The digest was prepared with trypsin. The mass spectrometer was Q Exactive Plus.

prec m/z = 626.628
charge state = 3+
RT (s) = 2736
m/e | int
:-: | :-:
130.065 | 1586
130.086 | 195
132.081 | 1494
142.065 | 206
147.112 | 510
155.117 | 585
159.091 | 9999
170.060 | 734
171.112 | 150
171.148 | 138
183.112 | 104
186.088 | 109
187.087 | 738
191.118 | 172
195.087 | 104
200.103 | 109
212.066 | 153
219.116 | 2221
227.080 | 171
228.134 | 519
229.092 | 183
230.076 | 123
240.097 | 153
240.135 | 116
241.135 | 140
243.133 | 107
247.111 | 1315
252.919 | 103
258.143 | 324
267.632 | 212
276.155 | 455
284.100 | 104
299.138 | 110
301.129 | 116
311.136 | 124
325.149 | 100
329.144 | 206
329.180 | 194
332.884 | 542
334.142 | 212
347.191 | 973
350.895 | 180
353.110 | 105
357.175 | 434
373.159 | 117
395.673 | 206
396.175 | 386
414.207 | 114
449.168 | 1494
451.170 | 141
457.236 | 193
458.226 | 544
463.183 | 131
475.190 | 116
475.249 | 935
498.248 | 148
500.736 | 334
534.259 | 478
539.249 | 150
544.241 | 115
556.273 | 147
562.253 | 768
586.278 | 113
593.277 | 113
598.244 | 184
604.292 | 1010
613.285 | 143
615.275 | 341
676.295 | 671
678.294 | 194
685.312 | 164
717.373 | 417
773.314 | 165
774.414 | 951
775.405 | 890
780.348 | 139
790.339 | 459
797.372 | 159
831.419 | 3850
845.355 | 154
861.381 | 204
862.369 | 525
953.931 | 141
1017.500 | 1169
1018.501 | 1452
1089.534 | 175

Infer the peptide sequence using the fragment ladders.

Precursor m/z 626.628, charge 3+, neutral mass 1876.862 Da.

y ladder, read from the C-terminal end, beginning with water plus a proton (19.018):
y1 147.112: +128.094 = K
y2 276.155: +129.043 = E
y3 347.191: +71.036 = A
y4 475.249: +128.058 = Q
y5 604.292: +129.043 = E
y6 717.373: +113.081 = L/I
y(n) 831.419: +114.046 = possibly N, or G + G
y(n) 1017.500: +186.081 = W
Last y ion to MH+: 860.37 = an unread stretch

Reading the b ions from the N-terminus, with a proton (1.007) as the start:
b2 247.111: +246.104 = possibly M(+15.99) + V
b3 334.142: +87.031 = S
b4 449.168: +115.026 = D
b5 562.253: +113.085 = L/I
b6 676.295: +114.042 = N
b7 790.339: +114.044 = N
b8 861.381: +71.042 = A

That gives <gap 246.104>SDLNNAW<gap 114.046>LEQAEK; these steps do not settle the rest. L is written for L/I.

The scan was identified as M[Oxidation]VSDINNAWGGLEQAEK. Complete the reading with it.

Gap 246.104 -> M[Oxidation]V (246.104)
Gap 114.046 -> GG (114.043)
Peptide mass: 1876.863 Da (calculated).

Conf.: 99%
Assignments: y1 (147.112), y2 (276.155), y3 (347.191), y4 (475.249), y5 (604.292), y6 (717.373), y8 (831.419), y9 (1017.500), b2 (247.111), b3 (334.142), b4 (449.168), b5 (562.253), b6 (676.295), b7 (790.339), b8 (861.381), y1-NH3 (130.086), y2-H2O (258.143), y3-H2O (329.180), y4-H2O (457.236), y4-NH3 (458.226), y5-H2O (586.278), y9-NH3^2 (500.736), y11-NH3^2 (593.277), b2-CH4SO (183.112), b5-H2O (544.241), b7-NH3 (773.314), b8-CH4SO (797.372), a2 (219.116), a5 (534.259), int(GL) (171.112), int(NA) (186.088), int(QA) (200.103), int(IN) (228.134), int(NN) (229.092), int(LE) (243.133), int(WGG) (301.129), int(EQA-H2O) (311.136), int(EQA) (329.144), int(GGLE) (357.175), Imm-W (159.091), y9 13C (1018.501)